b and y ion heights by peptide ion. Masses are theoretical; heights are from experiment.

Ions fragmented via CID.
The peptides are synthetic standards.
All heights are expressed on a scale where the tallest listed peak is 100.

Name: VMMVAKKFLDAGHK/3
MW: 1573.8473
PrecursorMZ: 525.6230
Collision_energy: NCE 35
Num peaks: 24
231.116 21 b(2)
284.172 1 y(2)
341.193 1 y(3)
362.157 9 b(3)
394.208 13 y(7)^2
412.230 13 y(4)
458.256 6 y(8)^2
461.225 6 b(4)
468.264 6 b(8)^2
532.262 2 b(5)
557.822 12 y(10)^2
582.319 12 b(10)^2
607.356 20 y(11)^2
617.838 3 b(11)^2
640.341 8 y(6)
646.349 2 b(12)^2
660.357 3 b(6)
672.876 100 y(12)^2
714.878 53 b(13)^2
738.397 36 y(13)^2
787.410 7 y(7)
788.452 9 b(7)
915.505 4 y(8)
935.521 2 b(8)

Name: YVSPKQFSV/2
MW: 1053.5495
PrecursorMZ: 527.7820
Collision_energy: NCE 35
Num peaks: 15
205.118 4 y(2)
263.139 36 b(2)
350.171 18 b(3)
352.187 2 y(3)
353.200 1 y(6)^2
396.716 14 y(7)^2
446.250 1 y(8)^2
447.224 2 b(4)
469.243 16 b(8)^2
608.340 3 y(5)
703.377 3 b(6)
705.393 27 y(6)
792.425 100 y(7)
850.446 8 b(7)
937.478 7 b(8)

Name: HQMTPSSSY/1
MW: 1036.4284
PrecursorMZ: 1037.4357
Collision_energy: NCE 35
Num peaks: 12
356.145 1 y(3)
397.165 11 b(3)
443.177 1 y(4)
498.213 59 b(4)
540.230 100 y(5)
595.266 3 b(5)
641.278 45 y(6)
682.298 13 b(6)
769.330 20 b(7)
772.318 25 y(7)
856.362 45 b(8)
900.377 23 y(8)

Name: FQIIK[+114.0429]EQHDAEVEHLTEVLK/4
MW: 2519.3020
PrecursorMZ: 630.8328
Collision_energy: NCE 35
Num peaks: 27
276.134 9 b(2)
389.218 3 b(3)
420.253 3 y(7)^2
484.774 1 y(8)^2
502.302 2 b(4)
534.308 2 y(9)^2
549.949 1 y(14)^3
589.356 6 y(5)
592.964 2 y(15)^3
598.830 2 y(10)^2
606.964 2 b(14)^3
673.676 17 y(16)^3
691.862 1 y(12)^2
702.440 2 y(6)
711.371 38 y(17)^3
721.355 1 b(17)^3
727.357 1 b(11)^2
744.440 1 b(5)
749.066 100 y(18)^3
754.378 1 b(18)^3
760.391 3 y(13)^2
792.073 3 b(19)^3
824.420 2 y(14)^2
839.499 4 y(7)
841.413 2 b(13)^2
888.942 3 y(15)^2
1010.011 3 y(16)^2

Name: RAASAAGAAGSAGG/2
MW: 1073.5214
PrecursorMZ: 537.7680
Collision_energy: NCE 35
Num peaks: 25
204.098 7 y(3)
228.146 1 b(2)
291.130 2 y(4)
299.183 4 b(3)
348.151 16 y(5)
364.196 7 b(9)^2
386.215 2 b(4)
392.707 12 b(10)^2
419.188 25 y(6)
436.223 16 b(11)^2
457.252 10 b(5)
471.741 28 b(12)^2
490.226 6 y(7)
500.252 100 b(13)^2
528.289 8 b(6)
547.247 6 y(8)
585.310 4 b(7)
618.284 7 y(9)
656.347 35 b(8)
689.321 4 y(10)
727.385 30 b(9)
776.353 4 y(11)
784.406 10 b(10)
871.438 23 b(11)
942.475 2 b(12)

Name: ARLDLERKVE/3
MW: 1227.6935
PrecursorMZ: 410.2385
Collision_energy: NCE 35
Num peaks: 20
148.060 10 y(1)
228.146 3 b(2)
247.129 3 y(2)
266.166 12 y(4)^2
285.174 1 b(5)^2
330.687 1 y(5)^2
341.230 1 b(3)
349.695 1 b(6)^2
375.224 2 y(3)
387.229 100 y(6)^2
427.746 9 b(7)^2
444.743 1 y(7)^2
456.257 64 b(4)
491.793 25 b(8)^2
501.285 5 y(8)^2
531.325 2 y(4)
541.327 17 b(9)^2
569.341 3 b(5)
660.367 1 y(5)
698.383 5 b(6)

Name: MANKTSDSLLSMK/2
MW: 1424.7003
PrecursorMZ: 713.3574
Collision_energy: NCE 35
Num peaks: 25
278.153 3 y(2)
365.185 20 y(3)
397.210 5 y(7)^2
445.223 56 b(4)
478.269 13 y(4)
546.270 18 b(5)
555.297 6 y(10)^2
574.784 3 b(11)^2
591.353 5 y(5)
612.319 75 y(11)^2
633.302 6 b(6)
640.305 1 b(12)^2
647.837 34 y(12)^2
678.385 17 y(6)
748.329 7 b(7)
793.412 12 y(7)
835.361 2 b(8)
880.444 47 y(8)
948.445 5 b(9)
981.492 100 y(9)
1061.530 15 b(10)
1148.562 5 b(11)
1223.630 5 y(11)
1279.602 5 b(12)
1294.667 2 y(12)

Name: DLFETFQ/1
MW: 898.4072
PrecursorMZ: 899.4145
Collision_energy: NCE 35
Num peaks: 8
376.187 1 b(3)
395.193 2 y(3)
505.229 6 b(4)
524.235 4 y(4)
606.277 24 b(5)
671.304 6 y(5)
753.345 100 b(6)
784.388 4 y(6)

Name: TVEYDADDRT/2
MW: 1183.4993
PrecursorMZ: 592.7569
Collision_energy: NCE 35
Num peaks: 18
201.123 16 b(2)
276.167 5 y(2)
330.166 19 b(3)
391.194 6 y(3)
428.178 2 y(7)^2
493.229 33 b(4)
506.221 25 y(4)
533.228 56 b(9)^2
542.233 7 y(9)^2
577.258 17 y(5)
608.256 4 b(5)
679.293 7 b(6)
692.285 27 y(6)
855.348 30 y(7)
909.347 6 b(8)
984.391 100 y(8)
1065.448 3 b(9)
1083.459 1 y(9)

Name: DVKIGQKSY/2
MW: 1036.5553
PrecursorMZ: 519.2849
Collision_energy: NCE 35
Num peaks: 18
182.081 4 y(1)
215.103 4 b(2)
228.644 2 b(4)^2
269.113 12 y(2)
343.198 5 b(3)
385.232 1 b(7)^2
397.208 7 y(3)
412.237 55 y(7)^2
428.748 22 b(8)^2
456.282 20 b(4)
461.771 100 y(8)^2
513.303 2 b(5)
582.288 34 y(5)
641.362 5 b(6)
695.372 41 y(6)
769.457 27 b(7)
823.467 17 y(7)
856.489 2 b(8)